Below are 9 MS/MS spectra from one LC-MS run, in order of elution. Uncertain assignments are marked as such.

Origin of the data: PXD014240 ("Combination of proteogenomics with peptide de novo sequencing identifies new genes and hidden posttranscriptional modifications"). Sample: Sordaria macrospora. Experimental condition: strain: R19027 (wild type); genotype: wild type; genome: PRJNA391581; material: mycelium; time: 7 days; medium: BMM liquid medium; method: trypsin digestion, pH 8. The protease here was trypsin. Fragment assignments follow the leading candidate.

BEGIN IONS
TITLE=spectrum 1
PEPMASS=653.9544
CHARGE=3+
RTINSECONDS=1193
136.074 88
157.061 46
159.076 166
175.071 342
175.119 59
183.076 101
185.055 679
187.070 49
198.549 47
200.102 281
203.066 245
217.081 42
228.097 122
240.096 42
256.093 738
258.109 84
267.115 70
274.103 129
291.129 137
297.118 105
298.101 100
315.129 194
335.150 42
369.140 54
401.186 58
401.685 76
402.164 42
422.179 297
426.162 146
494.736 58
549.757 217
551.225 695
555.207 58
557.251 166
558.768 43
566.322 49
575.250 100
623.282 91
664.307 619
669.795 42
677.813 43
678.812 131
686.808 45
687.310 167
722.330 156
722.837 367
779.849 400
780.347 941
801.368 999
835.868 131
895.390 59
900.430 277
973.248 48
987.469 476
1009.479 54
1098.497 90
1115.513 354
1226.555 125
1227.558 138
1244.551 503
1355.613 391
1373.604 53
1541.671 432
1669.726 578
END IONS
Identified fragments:
m/z 159.08: internal-SA
m/z 175.07: a2
m/z 175.12: y1
m/z 185.06: b2-H2O
m/z 200.10: internal-AQ
m/z 203.07: b2
m/z 217.08: internal-ES
m/z 240.10: internal-EQ-H2O
m/z 256.09: b3-H2O
m/z 258.11: internal-EQ
m/z 267.12: y4-H2O^2+
m/z 274.10: b3
m/z 315.13: internal-NAQ[Deamidated]
m/z 335.15: y2
m/z 401.19: y6^2+
m/z 402.16: b4
m/z 422.18: y3
m/z 549.76: y9-NH3^2+
m/z 551.23: y4
m/z 664.31: y5
m/z 687.31: y11^2+
m/z 722.84: y12^2+
m/z 779.85: y13^2+
m/z 801.37: y6
m/z 900.43: y7
m/z 987.47: y8
m/z 1098.50: y9-NH3
m/z 1115.51: y9
m/z 1226.56: y10-H2O
m/z 1227.56: y10-NH3
m/z 1244.55: y10
m/z 1355.61: y11-H2O
m/z 1373.60: y11
m/z 1541.67: y13-NH3
m/z 1669.73: y14-NH3
Proposed peptide: DSAQNAQ[Deamidated]EQSVHIESC[Carbamidomethyl]R 40%; DSAQN[Deamidated]AQEQSVHIESC[Carbamidomethyl]R 40%; DSAQNAQEQ[Deamidated]SVHIESC[Carbamidomethyl]R 15%

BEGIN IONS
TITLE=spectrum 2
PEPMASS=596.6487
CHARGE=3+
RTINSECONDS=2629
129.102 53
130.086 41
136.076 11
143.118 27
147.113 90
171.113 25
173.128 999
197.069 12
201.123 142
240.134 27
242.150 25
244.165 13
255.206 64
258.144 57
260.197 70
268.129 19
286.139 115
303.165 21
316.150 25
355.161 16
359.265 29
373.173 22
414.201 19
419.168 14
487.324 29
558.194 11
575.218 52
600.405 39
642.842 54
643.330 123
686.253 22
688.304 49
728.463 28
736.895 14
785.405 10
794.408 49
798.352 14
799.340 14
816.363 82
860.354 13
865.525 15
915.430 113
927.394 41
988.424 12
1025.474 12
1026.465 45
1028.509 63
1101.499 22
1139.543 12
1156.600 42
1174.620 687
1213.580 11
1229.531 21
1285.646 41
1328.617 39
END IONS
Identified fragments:
m/z 129.10: y1-H2O
m/z 130.09: y1-NH3
m/z 143.12: internal-GI-CO
m/z 147.11: y1
m/z 171.11: internal-GI
m/z 173.13: a2
m/z 201.12: b2
m/z 242.15: internal-IQ
m/z 244.17: y4^2+
m/z 260.20: y2
m/z 286.14: internal-IDG
m/z 316.15: b3
m/z 355.16: b4-H2O
m/z 359.27: y3
m/z 373.17: b4
m/z 414.20: internal-DGIQ
m/z 487.32: y4
m/z 575.22: internal-PD[Dehydrated]DHQ
m/z 600.41: y5
m/z 642.84: y11-H2O^2+
m/z 643.33: y11-NH3^2+
m/z 688.30: internal-PD[Dehydrated]DHQI
m/z 728.46: y6
m/z 736.90: y13^2+
m/z 785.41: y14-H2O^2+
m/z 794.41: y14^2+
m/z 865.53: y7
m/z 1156.60: y10-H2O
m/z 1174.62: y10
m/z 1285.65: y11-NH3
Proposed peptide: SIDGIQPD[Dehydrated]DHQIQVIK 45%; SIDGIQPDD[Dehydrated]HQIQVIK 45%

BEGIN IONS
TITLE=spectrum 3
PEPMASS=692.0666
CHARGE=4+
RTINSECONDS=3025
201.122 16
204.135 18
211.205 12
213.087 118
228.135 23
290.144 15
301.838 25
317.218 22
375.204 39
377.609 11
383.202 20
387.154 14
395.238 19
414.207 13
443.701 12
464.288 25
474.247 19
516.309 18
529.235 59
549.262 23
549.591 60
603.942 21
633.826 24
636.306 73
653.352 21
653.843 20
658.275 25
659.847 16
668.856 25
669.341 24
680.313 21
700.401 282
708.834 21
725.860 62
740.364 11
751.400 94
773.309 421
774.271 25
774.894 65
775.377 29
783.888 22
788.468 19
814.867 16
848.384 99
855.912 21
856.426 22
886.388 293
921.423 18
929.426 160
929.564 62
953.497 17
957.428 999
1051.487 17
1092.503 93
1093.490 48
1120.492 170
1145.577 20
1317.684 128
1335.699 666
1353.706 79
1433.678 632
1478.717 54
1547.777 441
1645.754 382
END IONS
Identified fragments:
m/z 201.12: internal-SL
m/z 213.09: internal-PD
m/z 290.14: y2
m/z 383.20: internal-PER
m/z 387.15: b6^2+
m/z 414.21: b3
m/z 443.70: b7^2+
m/z 516.31: y4
m/z 529.24: b4
m/z 549.26: y14^3+
m/z 658.28: b5
m/z 700.40: y6
m/z 708.83: y12-NH3^2+
m/z 725.86: y13-H3PO4^2+
m/z 773.31: b6
m/z 814.87: y14-NH3^2+
m/z 855.91: y15-H3PO4^2+
m/z 886.39: b7
m/z 929.43: a8
m/z 953.50: y9-H3PO4
m/z 957.43: b8
m/z 1051.49: y9
m/z 1120.49: b9
m/z 1335.70: y12-H3PO4
m/z 1433.68: y12
m/z 1547.78: y14-H3PO4
m/z 1645.75: y14
Proposed peptide: RQEDEDLAYPDPERPSS[Phospho]PSLLDR 85%; RQEDEDLAYPDPERPS[Phospho]SPSLLDR 10%

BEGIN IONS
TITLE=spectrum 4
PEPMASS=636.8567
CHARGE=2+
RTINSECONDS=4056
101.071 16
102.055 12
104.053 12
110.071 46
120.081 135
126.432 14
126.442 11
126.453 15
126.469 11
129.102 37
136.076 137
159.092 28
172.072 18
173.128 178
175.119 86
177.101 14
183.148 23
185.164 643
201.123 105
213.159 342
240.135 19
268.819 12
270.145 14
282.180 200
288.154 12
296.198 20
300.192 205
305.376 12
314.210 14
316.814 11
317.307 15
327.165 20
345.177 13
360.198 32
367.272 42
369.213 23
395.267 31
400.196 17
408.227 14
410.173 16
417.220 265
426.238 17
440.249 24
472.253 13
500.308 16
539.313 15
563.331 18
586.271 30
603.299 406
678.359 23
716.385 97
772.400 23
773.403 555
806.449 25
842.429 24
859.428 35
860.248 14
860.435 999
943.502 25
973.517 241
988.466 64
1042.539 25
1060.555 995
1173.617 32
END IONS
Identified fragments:
m/z 101.07: imm Q
m/z 159.09: imm W
m/z 173.13: internal-LS-CO
m/z 175.12: y1
m/z 185.16: a2
m/z 201.12: internal-LS
m/z 213.16: b2
m/z 270.15: internal-SLS-H2O
m/z 282.18: b3-H2O
m/z 288.15: internal-SLS
m/z 300.19: b3
m/z 345.18: internal-SLSG
m/z 360.20: y3
m/z 395.27: b4-H2O
m/z 400.20: y4-NH3
m/z 417.22: y4
m/z 500.31: b5
m/z 539.31: b6-H2O
m/z 586.27: y5-NH3
m/z 603.30: y5
m/z 716.39: y6
m/z 773.40: y7
m/z 842.43: y8-H2O
m/z 860.44: y8
m/z 973.52: y9
m/z 1042.54: y10-H2O
m/z 1060.56: y10
Proposed peptide: VLSLSGLWGGQR 99%

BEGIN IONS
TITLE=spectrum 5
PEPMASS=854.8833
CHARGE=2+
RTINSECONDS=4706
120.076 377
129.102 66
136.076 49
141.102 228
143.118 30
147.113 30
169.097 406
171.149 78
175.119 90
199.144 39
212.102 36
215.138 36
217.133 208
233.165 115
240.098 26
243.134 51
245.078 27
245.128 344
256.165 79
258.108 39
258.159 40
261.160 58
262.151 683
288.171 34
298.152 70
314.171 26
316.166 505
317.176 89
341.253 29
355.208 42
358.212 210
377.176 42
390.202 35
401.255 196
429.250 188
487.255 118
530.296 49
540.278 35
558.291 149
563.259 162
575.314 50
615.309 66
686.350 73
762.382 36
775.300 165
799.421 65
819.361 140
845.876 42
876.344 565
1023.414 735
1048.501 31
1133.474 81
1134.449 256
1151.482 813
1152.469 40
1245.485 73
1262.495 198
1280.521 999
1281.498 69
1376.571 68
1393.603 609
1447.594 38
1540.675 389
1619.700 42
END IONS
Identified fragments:
m/z 141.10: a2
m/z 169.10: b2
m/z 175.12: y1
m/z 215.14: internal-LE-CO
m/z 233.17: internal-FL-CO
m/z 240.10: internal-EQ-H2O
m/z 243.13: internal-LE
m/z 245.13: y2-NH3
m/z 258.11: internal-EQ
m/z 261.16: internal-FL
m/z 262.15: y2
m/z 288.17: a3
m/z 298.15: b3-H2O
m/z 316.17: b3
m/z 358.21: internal-PFL
m/z 377.18: y3
m/z 390.20: internal-FLE
m/z 401.26: a4
m/z 429.25: b4
m/z 487.26: internal-PFLE
m/z 530.30: a5
m/z 540.28: b5-H2O
m/z 558.29: b5
m/z 563.26: y4
m/z 615.31: internal-PFLEQ
m/z 686.35: b6
m/z 762.38: internal-PFLEQF
m/z 775.30: y6
m/z 819.36: y13^2+
m/z 845.88: precursor-H2O^2+
m/z 876.34: y7
m/z 1023.41: y8
m/z 1133.47: y9-H2O
m/z 1134.45: y9-NH3
m/z 1151.48: y9
m/z 1262.50: y10-H2O
m/z 1280.52: y10
m/z 1376.57: y11-NH3
m/z 1393.60: y11
m/z 1540.68: y12
m/z 1619.70: y13-H2O
Proposed peptide: APFLEQFTD[Dehydrated]DWDSR 45%; APFLEQFTDD[Dehydrated]WDSR 45%

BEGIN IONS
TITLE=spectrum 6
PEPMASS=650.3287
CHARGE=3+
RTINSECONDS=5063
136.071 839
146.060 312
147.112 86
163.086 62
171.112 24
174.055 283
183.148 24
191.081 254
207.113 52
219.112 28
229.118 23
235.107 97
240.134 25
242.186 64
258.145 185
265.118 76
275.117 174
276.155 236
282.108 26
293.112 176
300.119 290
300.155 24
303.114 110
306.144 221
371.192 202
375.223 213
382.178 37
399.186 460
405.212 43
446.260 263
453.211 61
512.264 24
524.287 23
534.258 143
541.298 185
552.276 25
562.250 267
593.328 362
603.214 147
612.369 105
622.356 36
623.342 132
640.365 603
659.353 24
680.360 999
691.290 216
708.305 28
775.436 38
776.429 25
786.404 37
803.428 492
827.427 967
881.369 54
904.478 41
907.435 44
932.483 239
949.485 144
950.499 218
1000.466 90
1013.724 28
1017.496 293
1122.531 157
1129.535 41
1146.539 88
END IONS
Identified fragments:
m/z 147.11: y1
m/z 171.11: internal-AV
m/z 207.11: internal-FS-CO
m/z 219.11: internal-FA
m/z 229.12: internal-VE
m/z 235.11: internal-FS
m/z 242.19: b2
m/z 258.15: y2-H2O
m/z 265.12: internal-YE-CO
m/z 276.16: y2
m/z 282.11: internal-PSD-H2O
m/z 293.11: internal-YE
m/z 300.12: internal-PSD
m/z 300.16: internal-AVE
m/z 306.14: internal-SFA
m/z 375.22: y3
m/z 382.18: internal-FSF
m/z 399.19: internal-PSDV
m/z 405.21: y7-H2O^2+
m/z 446.26: y4
m/z 453.21: internal-FSFA
m/z 541.30: b5
m/z 562.25: internal-PSDVY
m/z 593.33: y5
m/z 612.37: a6
m/z 622.36: b6-H2O
m/z 623.34: b6-NH3
m/z 640.37: b6
m/z 680.36: y6
m/z 691.29: internal-PSDVYE
m/z 775.44: a7
m/z 786.40: b7-NH3
m/z 803.43: b7
m/z 827.43: y7
m/z 1000.47: y8-NH3
m/z 1017.50: y8
m/z 1146.54: y9
Proposed peptide: KLPSDVYEW[Trp->Kynurenin]FSFAVEK 90%

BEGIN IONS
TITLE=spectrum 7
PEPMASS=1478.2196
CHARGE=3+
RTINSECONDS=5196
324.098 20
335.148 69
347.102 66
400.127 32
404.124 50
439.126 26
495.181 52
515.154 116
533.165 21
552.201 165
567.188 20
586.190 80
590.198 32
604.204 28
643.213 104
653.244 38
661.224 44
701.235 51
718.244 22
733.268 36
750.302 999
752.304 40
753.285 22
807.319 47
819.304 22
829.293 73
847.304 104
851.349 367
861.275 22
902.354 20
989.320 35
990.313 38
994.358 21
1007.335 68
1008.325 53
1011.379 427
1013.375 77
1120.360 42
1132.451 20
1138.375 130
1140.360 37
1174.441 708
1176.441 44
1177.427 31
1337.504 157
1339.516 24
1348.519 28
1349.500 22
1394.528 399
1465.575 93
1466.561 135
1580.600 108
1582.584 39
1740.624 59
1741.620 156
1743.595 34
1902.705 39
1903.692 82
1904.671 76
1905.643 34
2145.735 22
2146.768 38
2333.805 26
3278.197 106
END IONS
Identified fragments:
m/z 324.10: internal-YC[Carbamidomethyl]
m/z 335.15: y2
m/z 347.10: internal-C[Carbamidomethyl]DA
m/z 400.13: b3-H2O
m/z 404.12: internal-QC[Carbamidomethyl]D
m/z 439.13: internal-YC[Carbamidomethyl]D
m/z 495.18: y3
m/z 515.15: b4-H2O
m/z 533.17: b4
m/z 552.20: y4
m/z 586.19: b5-H2O
m/z 604.20: b5
m/z 643.21: b6-H2O
m/z 653.24: y5
m/z 661.22: b6
m/z 733.27: y6-NH3
m/z 750.30: y6
m/z 819.30: a7
m/z 829.29: b7-H2O
m/z 847.30: b7
m/z 851.35: y7
m/z 989.32: b8-H2O
m/z 990.31: b8-NH3
m/z 994.36: y8-NH3
m/z 1007.34: b8
m/z 1011.38: y8
m/z 1120.36: b9-H2O
m/z 1138.38: b9
m/z 1174.44: y9
m/z 1337.50: y10
m/z 1348.52: b11
m/z 1394.53: y11
m/z 1465.58: y12
m/z 1580.60: y13
m/z 1740.62: y14
m/z 1741.62: y14 isotope
m/z 1903.69: y15
Proposed peptide: EQC[Carbamidomethyl]DAGWC[Carbamidomethyl]MPLGSVC[Carbamidomethyl]C[Carbamidomethyl]ATGEGW[Oxidation]YC[Carbamidomethyl]DAGYYC[Carbamidomethyl]TPTGC[Carbamidomethyl]C[Carbamidomethyl]R via the M+1 peak 95%

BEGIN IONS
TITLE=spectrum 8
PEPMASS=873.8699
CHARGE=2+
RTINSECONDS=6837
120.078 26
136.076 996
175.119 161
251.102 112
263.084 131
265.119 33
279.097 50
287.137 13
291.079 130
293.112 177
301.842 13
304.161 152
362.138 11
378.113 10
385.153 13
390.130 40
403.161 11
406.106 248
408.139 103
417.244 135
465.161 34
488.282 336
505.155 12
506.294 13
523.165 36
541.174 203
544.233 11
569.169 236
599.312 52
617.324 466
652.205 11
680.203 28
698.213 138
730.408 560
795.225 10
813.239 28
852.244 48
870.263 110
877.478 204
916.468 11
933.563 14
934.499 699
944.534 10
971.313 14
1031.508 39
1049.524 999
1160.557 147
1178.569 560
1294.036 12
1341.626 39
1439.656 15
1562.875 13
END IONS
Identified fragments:
m/z 120.08: imm F
m/z 136.08: imm Y
m/z 175.12: y1
m/z 251.10: internal-DY-CO
m/z 263.08: a2
m/z 265.12: internal-YE-CO
m/z 279.10: internal-DY
m/z 287.14: y2-NH3
m/z 291.08: b2
m/z 293.11: internal-YE
m/z 304.16: y2
m/z 378.11: a3
m/z 390.13: internal-DYE-H2O
m/z 406.11: b3
m/z 408.14: internal-DYE
m/z 417.24: y3
m/z 465.16: internal-YEDG
m/z 488.28: y4
m/z 523.17: internal-DYED
m/z 541.17: a4
m/z 569.17: b4
m/z 599.31: y5-H2O
m/z 617.32: y5
m/z 680.20: b5-H2O
m/z 698.21: b5
m/z 730.41: y6
m/z 795.23: b6-H2O
m/z 813.24: b6
m/z 852.24: b7-H2O
m/z 870.26: b7
m/z 877.48: y7
m/z 934.50: y8
m/z 1031.51: y9-H2O
m/z 1049.52: y9
m/z 1160.56: y10-H2O
m/z 1178.57: y10
m/z 1341.63: y11
Proposed peptide: C[Pyro-carbamidomethyl]FDYEDGFIEALER 75%

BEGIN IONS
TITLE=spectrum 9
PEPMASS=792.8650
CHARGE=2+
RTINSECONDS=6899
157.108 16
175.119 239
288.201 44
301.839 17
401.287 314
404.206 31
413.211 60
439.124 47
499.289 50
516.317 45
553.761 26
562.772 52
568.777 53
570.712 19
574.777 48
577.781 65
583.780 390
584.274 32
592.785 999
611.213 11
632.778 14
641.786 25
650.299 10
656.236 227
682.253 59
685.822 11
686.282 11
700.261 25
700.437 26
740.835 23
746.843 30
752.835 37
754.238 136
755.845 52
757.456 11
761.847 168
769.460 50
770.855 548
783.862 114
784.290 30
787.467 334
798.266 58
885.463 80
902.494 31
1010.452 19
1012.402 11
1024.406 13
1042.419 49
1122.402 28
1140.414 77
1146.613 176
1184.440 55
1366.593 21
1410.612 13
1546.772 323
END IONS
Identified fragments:
m/z 157.11: y1-H2O
m/z 175.12: y1
m/z 288.20: y2
m/z 401.29: y3
m/z 439.12: b4
m/z 499.29: y4-NH3
m/z 516.32: y4
m/z 700.44: y6
m/z 769.46: y7-H2O
m/z 783.86: precursor-H2O^2+
m/z 787.47: y7
m/z 798.27: b7
m/z 885.46: y8-NH3
m/z 902.49: y8
m/z 1146.61: y10
m/z 1184.44: b11
m/z 1410.61: b13
Proposed peptide: AT[Phospho]ADPFDSALDLLR 85%